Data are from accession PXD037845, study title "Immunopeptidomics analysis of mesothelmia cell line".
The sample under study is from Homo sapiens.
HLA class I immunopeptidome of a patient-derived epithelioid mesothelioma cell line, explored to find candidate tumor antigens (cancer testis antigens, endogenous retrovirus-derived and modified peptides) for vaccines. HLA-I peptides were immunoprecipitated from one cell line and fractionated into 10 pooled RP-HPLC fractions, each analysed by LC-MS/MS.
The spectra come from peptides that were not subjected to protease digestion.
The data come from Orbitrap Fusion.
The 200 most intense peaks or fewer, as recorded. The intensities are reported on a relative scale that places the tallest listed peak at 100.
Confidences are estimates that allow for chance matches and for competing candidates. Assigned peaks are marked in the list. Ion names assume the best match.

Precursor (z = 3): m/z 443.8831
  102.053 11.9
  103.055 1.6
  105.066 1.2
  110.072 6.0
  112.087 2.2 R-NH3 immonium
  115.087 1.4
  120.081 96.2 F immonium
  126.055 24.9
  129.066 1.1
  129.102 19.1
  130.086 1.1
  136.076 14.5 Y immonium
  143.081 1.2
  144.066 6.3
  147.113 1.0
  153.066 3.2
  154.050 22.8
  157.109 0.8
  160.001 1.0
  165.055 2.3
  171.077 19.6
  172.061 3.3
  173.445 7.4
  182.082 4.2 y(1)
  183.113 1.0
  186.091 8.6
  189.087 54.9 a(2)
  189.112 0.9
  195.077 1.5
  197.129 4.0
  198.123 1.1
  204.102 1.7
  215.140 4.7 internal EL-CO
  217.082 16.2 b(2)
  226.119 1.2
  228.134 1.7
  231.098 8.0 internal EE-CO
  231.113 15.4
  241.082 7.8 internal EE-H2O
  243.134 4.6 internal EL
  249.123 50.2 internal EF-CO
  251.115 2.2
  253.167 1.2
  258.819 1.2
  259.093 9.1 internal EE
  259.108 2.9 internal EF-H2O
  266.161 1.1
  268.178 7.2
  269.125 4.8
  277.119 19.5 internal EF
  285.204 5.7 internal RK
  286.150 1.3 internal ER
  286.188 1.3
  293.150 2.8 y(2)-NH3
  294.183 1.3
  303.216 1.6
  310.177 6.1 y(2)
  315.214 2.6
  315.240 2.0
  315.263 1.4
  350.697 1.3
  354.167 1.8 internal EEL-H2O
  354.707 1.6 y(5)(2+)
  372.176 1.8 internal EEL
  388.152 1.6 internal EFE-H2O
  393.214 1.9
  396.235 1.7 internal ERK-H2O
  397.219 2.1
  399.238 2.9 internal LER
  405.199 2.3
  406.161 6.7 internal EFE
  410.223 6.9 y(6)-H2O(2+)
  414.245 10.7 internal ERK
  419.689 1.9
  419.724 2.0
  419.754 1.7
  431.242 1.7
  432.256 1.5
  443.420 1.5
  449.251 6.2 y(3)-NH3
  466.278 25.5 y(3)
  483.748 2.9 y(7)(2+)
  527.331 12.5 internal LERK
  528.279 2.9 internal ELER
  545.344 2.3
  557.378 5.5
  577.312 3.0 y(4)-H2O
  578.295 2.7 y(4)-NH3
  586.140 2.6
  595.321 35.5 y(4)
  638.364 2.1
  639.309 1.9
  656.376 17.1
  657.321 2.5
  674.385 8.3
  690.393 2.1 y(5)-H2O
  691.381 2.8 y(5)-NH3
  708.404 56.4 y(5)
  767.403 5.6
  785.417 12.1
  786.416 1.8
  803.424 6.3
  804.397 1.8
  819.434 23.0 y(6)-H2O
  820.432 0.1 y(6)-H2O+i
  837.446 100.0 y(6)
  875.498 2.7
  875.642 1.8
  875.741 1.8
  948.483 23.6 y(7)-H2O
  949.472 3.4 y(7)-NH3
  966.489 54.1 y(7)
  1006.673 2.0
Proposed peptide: SEFEELERKY
How sure: 0.99
Modified residues: none
Elemental formula: C59H88N14O21
Theoretical neutral mass: 1328.6248 Da
Matched intensity: 70%
Backbone bonds with an ion: 8 of 9
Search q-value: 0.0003
Protein: Lysine-specific demethylase 4A (KDM4A, O75164)